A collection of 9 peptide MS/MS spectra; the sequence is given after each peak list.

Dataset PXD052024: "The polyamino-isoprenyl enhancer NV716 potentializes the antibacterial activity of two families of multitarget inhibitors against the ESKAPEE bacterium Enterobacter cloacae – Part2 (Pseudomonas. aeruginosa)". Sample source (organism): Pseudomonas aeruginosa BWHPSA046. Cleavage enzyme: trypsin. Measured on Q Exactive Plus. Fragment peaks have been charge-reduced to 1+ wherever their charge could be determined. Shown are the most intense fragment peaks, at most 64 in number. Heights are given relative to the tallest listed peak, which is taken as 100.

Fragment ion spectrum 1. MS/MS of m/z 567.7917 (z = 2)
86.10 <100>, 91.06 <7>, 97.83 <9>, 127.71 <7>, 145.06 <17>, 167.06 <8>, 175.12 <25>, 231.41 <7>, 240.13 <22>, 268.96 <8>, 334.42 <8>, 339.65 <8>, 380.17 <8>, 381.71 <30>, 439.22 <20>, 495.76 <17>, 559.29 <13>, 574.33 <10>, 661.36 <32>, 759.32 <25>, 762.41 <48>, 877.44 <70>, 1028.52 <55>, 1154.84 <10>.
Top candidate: GSLDTSGVKDR, near certain, 99%
Precursor mass error: +1.0 ppm
Order not shown by the fragments: G1-S2, G7-D10
Labelled peaks:
86.10	Imm-L/I
145.06	b2
175.12	y1
240.13	b3-H2O
381.71	y7++
439.22	y8++
495.76	y9++
574.33	y5
661.36	y6
762.41	y7
877.44	y8

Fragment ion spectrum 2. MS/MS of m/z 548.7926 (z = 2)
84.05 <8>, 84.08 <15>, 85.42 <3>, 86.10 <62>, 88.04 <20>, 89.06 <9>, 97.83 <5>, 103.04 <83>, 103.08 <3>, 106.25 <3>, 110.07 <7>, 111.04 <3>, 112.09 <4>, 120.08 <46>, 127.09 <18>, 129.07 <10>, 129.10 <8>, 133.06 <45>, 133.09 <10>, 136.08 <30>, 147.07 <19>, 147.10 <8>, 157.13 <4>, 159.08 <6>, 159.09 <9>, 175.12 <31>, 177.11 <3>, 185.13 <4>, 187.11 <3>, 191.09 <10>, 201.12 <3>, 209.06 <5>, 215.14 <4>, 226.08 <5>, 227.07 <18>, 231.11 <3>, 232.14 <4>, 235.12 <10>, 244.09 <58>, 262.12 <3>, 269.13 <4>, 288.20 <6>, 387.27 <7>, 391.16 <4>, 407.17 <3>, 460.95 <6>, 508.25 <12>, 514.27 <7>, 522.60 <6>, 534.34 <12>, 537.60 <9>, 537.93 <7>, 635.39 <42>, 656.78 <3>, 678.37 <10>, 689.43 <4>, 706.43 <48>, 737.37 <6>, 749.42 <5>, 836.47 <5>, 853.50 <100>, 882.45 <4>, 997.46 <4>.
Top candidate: DQFATFLVR, near certain, 99%
Precursor mass error: -0.6 ppm
Order not shown by the fragments: D1-Q2, L7-V8
Labelled peaks:
84.05	Imm-Q-NH3
86.10	Imm-L/I
88.04	a1
112.09	Imm-R-NH3
120.08	Imm-F
175.12	y1
226.08	b2-H2O
227.07	b2-NH3
244.09	b2
387.27	y3
391.16	b3
534.34	y4
635.39	y5
706.43	y6
836.47	y7-NH3
853.50	y7

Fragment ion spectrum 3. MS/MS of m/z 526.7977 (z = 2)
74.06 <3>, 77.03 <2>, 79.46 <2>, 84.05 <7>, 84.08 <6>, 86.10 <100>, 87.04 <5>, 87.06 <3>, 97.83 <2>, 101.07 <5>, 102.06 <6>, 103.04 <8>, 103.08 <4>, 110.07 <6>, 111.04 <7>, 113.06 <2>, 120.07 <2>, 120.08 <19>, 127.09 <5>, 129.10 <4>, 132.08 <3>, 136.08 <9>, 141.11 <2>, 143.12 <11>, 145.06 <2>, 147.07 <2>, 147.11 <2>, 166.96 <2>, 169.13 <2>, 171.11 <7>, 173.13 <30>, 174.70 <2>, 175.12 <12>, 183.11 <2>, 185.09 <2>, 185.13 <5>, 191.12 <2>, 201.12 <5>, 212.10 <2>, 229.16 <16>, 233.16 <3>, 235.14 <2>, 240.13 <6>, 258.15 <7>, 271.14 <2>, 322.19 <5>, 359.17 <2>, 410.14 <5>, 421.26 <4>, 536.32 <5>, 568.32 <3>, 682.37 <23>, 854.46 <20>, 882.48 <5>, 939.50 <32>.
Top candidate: IGSLNFVFR, near certain, 99%
Precursor mass error: -0.6 ppm
Order not shown by the fragments: none
Labelled peaks:
86.10	Imm-L/I
87.06	Imm-N
120.08	Imm-F
143.12	a2
145.06	GS internal
171.11	b2
173.13	SL-CO internal
175.12	y1
183.11	SL-H2O internal
201.12	SL internal
240.13	b3-H2O
258.15	b3
322.19	y2
421.26	y3
568.32	y4
682.37	y5
882.48	y7
939.50	y8

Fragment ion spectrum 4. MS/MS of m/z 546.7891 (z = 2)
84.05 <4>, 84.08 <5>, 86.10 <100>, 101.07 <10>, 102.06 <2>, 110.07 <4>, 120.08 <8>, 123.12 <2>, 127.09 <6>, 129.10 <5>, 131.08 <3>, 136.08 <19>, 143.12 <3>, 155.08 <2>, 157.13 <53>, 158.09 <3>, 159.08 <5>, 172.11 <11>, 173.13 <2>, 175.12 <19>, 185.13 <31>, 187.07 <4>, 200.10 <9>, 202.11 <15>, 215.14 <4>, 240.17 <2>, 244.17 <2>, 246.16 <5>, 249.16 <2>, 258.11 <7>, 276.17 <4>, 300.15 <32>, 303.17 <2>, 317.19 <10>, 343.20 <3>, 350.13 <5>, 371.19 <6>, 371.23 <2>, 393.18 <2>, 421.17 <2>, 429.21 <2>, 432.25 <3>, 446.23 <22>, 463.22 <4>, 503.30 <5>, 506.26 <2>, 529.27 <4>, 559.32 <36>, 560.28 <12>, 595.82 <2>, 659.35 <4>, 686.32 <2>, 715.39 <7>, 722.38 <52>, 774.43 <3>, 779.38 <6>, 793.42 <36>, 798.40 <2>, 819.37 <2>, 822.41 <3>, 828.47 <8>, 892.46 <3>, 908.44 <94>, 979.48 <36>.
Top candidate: LADAYLEAAR, near certain, 99%
Precursor mass error: +2.3 ppm
Order not shown by the fragments: none
Labelled peaks:
84.05	Imm-E-H2O
86.10	Imm-L/I
102.06	Imm-E
136.08	Imm-Y
157.13	a2
158.09	y1-NH3
159.08	AD-CO internal
175.12	y1
185.13	b2
187.07	AD internal
246.16	y2
258.11	ADA internal
300.15	b3
317.19	y3
343.20	a4
350.13	DAY internal
371.19	b4
421.17	ADAY internal
429.21	y4-NH3
446.23	y4
463.22	DAYL internal
559.32	y5
722.38	y6
793.42	y7
908.44	y8
979.48	y9

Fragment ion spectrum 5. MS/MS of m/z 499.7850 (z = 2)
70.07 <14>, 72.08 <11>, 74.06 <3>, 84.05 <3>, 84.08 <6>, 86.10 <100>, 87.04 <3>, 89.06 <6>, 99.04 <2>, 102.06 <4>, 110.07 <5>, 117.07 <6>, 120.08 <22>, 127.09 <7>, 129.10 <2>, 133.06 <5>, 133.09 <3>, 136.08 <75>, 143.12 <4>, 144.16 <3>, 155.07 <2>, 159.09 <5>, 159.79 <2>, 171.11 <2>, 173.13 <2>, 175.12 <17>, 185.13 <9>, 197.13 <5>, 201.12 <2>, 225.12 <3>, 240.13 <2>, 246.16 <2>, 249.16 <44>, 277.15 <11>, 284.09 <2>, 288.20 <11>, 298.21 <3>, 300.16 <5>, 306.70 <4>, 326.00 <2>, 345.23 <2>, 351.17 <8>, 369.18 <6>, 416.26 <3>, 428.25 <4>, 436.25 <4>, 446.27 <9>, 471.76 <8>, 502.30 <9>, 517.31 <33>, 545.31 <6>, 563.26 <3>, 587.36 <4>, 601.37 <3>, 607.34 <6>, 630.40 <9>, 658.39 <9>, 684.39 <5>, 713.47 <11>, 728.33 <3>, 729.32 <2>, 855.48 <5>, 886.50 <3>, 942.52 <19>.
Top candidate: (pyro)-QLGSLATVAR, near certain, 99%
Precursor mass error: -0.2 ppm
Order not shown by the fragments: Q1-L2, G3-S4
Labelled peaks:
72.08	Imm-V
74.06	Imm-T
84.05	a1
86.10	Imm-L/I
175.12	y1
197.13	a2
225.12	b2
246.16	y2
306.70	y6-H2O++
345.23	y3
351.17	b4-H2O
369.18	b4
446.27	y4
517.31	y5
630.40	y6

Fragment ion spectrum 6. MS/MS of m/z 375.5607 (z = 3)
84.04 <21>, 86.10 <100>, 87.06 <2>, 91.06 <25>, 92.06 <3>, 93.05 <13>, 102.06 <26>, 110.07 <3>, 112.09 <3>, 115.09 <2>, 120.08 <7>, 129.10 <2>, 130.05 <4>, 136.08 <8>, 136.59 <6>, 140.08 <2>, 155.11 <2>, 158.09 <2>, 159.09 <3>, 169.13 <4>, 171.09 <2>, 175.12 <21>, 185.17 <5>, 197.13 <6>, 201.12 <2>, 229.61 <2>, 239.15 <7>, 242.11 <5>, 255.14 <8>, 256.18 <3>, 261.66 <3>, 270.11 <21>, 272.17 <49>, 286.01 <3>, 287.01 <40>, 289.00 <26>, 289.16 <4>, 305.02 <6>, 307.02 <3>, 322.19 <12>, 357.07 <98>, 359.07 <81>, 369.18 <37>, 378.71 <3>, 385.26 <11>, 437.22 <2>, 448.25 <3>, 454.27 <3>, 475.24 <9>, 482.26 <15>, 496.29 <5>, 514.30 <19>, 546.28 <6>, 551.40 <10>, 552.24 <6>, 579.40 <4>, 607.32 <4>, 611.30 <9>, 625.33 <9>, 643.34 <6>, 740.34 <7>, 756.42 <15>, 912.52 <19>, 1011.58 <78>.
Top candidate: IVRPLAWNR, near certain, 99%
Precursor mass error: -1.0 ppm
Order not shown by the fragments: P4-L5
Labelled peaks:
86.10	Imm-L/I
87.06	Imm-N
112.09	Imm-R-NH3
158.09	y1-NH3
159.09	Imm-W
175.12	y1
185.17	a2
229.61	y3-NH3++
289.16	y2
378.71	y6++
448.25	y7-NH3++
475.24	y3
546.28	y4
551.40	a5
579.40	b5
756.42	y6
912.52	y7
1011.58	y8

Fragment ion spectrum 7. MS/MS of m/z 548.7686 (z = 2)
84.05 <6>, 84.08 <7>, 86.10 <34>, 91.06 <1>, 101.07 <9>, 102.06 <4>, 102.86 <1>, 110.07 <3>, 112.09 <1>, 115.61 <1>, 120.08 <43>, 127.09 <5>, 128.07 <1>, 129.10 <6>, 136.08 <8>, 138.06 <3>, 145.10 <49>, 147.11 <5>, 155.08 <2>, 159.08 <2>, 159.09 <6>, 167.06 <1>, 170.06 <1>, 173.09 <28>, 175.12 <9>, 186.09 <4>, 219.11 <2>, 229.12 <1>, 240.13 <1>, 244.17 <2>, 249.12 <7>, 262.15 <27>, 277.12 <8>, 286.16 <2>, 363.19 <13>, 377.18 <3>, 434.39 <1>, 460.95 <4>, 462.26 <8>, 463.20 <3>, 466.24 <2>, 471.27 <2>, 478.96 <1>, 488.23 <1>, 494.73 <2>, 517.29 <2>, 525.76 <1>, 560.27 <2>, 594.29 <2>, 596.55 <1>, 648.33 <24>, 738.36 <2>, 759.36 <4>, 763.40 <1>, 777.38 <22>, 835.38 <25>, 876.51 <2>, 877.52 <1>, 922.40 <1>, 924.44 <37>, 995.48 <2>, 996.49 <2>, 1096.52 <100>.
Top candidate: TAFEWVTDK, near certain, 99%
Precursor mass error: -0.9 ppm
Order not shown by the fragments: T7-D8
Labelled peaks:
84.05	Imm-E-H2O
84.08	Imm-K-NH3
102.06	Imm-E
120.08	Imm-F
129.10	y1-H2O
145.10	a2
147.11	y1
155.08	b2-H2O
159.09	Imm-W
173.09	b2
219.11	AF internal
249.12	FE-CO internal
277.12	FE internal
286.16	WV internal
363.19	y3
462.26	y4
463.20	FEW internal
648.33	y5
759.36	y6-H2O
777.38	y6
924.44	y7
995.48	y8
1096.52	prec

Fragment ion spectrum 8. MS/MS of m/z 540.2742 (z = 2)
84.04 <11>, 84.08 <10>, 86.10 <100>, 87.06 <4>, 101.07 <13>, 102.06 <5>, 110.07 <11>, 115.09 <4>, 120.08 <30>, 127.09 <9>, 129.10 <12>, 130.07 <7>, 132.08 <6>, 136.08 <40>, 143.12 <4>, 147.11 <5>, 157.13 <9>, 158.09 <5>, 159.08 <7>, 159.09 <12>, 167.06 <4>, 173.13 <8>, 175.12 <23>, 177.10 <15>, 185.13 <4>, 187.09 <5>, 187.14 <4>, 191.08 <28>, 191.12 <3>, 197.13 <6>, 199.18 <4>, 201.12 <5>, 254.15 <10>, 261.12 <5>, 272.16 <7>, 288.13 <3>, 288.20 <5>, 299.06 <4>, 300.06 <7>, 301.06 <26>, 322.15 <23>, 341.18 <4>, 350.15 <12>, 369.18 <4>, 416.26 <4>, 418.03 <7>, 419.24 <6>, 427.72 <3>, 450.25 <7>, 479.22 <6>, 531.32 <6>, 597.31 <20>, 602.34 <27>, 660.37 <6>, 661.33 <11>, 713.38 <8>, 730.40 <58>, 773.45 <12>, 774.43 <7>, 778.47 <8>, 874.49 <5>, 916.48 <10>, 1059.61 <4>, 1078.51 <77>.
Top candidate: YWQWQLR, near certain, 99%
Precursor mass error: -0.9 ppm
Order not shown by the fragments: none
Labelled peaks:
84.04	Imm-Q-NH3
86.10	Imm-L/I
101.07	Imm-Q
136.08	Imm-Y
158.09	y1-NH3
159.09	Imm-W
175.12	y1
288.20	y2
322.15	a2
350.15	b2
416.26	y3
602.34	y4
713.38	y5-NH3
730.40	y5
916.48	y6

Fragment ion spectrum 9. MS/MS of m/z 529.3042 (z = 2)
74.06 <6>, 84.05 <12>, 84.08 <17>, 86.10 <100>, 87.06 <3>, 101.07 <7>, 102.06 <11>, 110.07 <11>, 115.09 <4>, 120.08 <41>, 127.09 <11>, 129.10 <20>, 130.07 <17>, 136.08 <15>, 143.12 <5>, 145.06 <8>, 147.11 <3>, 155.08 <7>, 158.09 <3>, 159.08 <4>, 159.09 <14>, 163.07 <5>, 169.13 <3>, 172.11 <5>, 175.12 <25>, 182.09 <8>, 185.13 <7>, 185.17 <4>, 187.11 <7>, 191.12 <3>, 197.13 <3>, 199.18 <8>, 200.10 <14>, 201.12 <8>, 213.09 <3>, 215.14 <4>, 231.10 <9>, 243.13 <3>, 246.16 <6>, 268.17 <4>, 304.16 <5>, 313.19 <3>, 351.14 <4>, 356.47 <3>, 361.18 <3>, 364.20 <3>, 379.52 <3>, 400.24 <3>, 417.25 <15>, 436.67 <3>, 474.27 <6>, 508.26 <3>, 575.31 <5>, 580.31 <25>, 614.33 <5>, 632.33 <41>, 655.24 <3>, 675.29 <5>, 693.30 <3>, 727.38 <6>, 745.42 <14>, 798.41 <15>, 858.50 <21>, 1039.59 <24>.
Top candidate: QALLGTLGER, near certain, 99%
Precursor mass error: +1.0 ppm
Order not shown by the fragments: Q1-A2
Labelled peaks:
74.06	Imm-T
84.05	Imm-E-H2O
86.10	Imm-L/I
101.07	a1
102.06	Imm-E
158.09	y1-NH3
172.11	a2
175.12	y1
182.09	b2-H2O
185.13	AL internal
197.13	TL-H2O internal
200.10	b2
215.14	TL internal
304.16	y2
313.19	b3
361.18	y3
364.20	y7-H2O++
474.27	y4
575.31	y5
614.33	y6-H2O
632.33	y6
745.42	y7
858.50	y8